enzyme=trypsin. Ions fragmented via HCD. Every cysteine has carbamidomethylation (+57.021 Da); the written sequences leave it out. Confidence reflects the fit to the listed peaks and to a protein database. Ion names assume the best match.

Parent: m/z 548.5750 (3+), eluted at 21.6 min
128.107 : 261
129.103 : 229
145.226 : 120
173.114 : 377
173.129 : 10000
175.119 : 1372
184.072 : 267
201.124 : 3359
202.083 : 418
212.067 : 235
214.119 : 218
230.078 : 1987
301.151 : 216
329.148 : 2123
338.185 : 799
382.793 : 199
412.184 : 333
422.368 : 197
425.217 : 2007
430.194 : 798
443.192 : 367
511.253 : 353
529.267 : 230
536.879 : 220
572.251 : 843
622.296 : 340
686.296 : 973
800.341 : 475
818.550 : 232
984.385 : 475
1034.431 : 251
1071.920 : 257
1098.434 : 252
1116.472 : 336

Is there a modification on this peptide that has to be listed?
Yes, the peptide has oxidation on M11.

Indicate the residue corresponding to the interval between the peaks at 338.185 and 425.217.
The match is serine (S): gap 87.032, residue mass 87.032.

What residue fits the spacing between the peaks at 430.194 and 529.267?
The spacing of 99.073 matches valine (V), whose residue mass is 99.068.

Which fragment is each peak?
173.129 → a2
175.119 → y1
184.072 → int. NS-H2O
201.124 → b2
202.083 → int. NS
214.119 → int. VN
230.078 → int. ND
301.151 → int. VNS
329.148 → int. VND
338.185 → y2
412.184 → b4-H2O
425.217 → y3
430.194 → b4
443.192 → int. NDVN
511.253 → b5-H2O
529.267 → b5
572.251 → y4
622.296 → y5-CH4SO
686.296 → y5
800.341 → y6
984.385 → y8-NH3
1098.434 → y9-NH3

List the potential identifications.
1. TVNDVNSNNNM(ox)SYR [99%]